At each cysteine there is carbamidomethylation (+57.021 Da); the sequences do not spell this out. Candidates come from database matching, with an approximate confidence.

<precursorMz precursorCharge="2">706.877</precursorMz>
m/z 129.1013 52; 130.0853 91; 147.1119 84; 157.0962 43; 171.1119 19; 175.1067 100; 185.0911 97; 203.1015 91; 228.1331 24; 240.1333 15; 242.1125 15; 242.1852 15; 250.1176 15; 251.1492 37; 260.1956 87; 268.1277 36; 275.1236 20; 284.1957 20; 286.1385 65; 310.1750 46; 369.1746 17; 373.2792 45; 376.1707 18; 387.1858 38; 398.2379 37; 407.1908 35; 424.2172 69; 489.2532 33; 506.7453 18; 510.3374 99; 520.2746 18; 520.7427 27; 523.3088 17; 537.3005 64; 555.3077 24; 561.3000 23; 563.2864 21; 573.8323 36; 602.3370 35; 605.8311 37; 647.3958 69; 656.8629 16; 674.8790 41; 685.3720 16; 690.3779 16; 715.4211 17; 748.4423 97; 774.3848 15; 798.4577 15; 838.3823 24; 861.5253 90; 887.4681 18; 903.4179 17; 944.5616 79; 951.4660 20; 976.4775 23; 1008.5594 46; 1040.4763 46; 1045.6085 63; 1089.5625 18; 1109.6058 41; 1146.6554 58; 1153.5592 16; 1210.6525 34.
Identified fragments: 147.1119 [y1], 260.1956 [y2], 373.2792 [y3], 510.3374 [y4], 647.3958 [y5], 748.4423 [y6], 861.5253 [y7], 1008.5594 [y8], 1109.6058 [y9], 555.3077 [y9²⁺], 1210.6525 [y10], 605.8311 [y10²⁺], 203.1015 [b2], 903.4179 [b8], 1040.4763 [b9], 520.7427 [b9²⁺], 1153.5592 [b10], 129.1013 [y1-H2O], 130.0853 [y1-NH3], 242.1852 [y2-H2O], 944.5616 [y8-CH4SO], 1045.6085 [y9-CH4SO], 523.3088 [y9-CH4SO²⁺], 1146.6554 [y10-CH4SO], 573.8323 [y10-CH4SO²⁺], 185.0911 [b2-H2O], 286.1385 [b3-H2O], 387.1858 [b4-H2O], 976.4775 [b9-CH4SO], 1089.5625 [b10-CH4SO], 175.1067 [a2], 674.8790 [parent-CH4SO²⁺], 251.1492 [int HL], 275.1236 [int HH], 376.1707 [int THH], 489.2532 [int LTHH]
Candidates, best first:
#1 TTTTM[Oxidation]LTHHLLK (confidence 0.99)
Chemical formula: C61H105N17O19S | Bond coverage: 10 of 11 | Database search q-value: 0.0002 | Neutral mass: 1411.739 Da | Residues the ladder does not order: none

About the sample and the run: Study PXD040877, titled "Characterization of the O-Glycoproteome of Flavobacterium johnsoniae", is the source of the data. Sampled organism(s): Flavobacterium johnsoniae UW101. The sample: strain: UW101; material: soluble fraction; extract: SDS-PAGE gel bands, trypsin digest. Peptides were produced with trypsin as the protease. MS used: Orbitrap Fusion Lumos.